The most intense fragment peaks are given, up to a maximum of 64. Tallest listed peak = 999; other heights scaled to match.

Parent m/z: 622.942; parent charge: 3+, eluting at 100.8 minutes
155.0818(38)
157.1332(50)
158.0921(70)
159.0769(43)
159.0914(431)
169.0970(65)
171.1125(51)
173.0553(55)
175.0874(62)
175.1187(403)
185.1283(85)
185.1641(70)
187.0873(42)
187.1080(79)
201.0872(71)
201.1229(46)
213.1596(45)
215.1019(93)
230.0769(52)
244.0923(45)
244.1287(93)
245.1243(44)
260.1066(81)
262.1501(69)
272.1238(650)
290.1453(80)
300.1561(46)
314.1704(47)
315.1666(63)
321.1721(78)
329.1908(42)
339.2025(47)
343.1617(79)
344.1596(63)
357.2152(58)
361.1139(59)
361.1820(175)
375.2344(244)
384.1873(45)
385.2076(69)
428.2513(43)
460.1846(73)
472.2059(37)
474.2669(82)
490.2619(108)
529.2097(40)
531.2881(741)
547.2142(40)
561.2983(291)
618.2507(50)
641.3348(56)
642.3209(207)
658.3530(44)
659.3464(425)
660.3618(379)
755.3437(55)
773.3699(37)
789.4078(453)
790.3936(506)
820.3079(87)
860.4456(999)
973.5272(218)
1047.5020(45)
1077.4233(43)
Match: VDGGMSASDWAMQGLADR
Certainty: 99%
Modifications: none
Elemental formula: C76H119N23O28S2
Explained intensity: 56%
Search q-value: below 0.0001
Source protein: Glycerol kinase (glpK, Q5LWR1)
Protein positions: 404-421
Species: Ruegeria pomeroyi
Neutral mass: 1865.804 Da
Order not shown by the fragments: V1-D2, G4-M5, S8-D9, W10-A11
Peaks accounted for:
internal LA-CO: 157.1332
y1-NH3: 158.0921
internal SA: 159.0769
immonium W: 159.0914
internal GL: 171.1125
y1: 175.1187
internal LA: 185.1283
a2: 187.1080
b2: 215.1019
internal DGG: 230.0769
a3: 244.1287
internal MQ: 260.1066
b3: 272.1238
y2: 290.1453
internal LAD: 300.1561
y6-H2O 2+: 321.1721
y3-NH3: 344.1596
internal DGGM: 361.1139
y3: 361.1820
b5: 460.1846
y4: 474.2669
b6-H2O: 529.2097
y5: 531.2881
b6: 547.2142
b7: 618.2507
y6-H2O: 641.3348
y6-NH3: 642.3209
y6: 659.3464
y7: 790.3936
b9: 820.3079
y9: 1047.5020
b11: 1077.4233
Probable second peptide in the scan: GDVIAEVADLSR, 2+, precursor 622.83. Ions: b2 173.0553, y2 262.1501, y3 375.2344, b4 385.2076, y4 490.2619, y5 561.2983, y6 660.3618, y7 789.4078, y8 860.4456, y9 973.5272

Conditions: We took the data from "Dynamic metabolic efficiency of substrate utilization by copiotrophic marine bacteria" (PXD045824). Species in the dataset: Alteromonas macleodii and Ruegeria pomeroyi DSS-3. The sample: strain: DSS-3; material: cells; medium: acetate. Digestion enzyme: trypsin. MS/MS acquired on Orbitrap Fusion.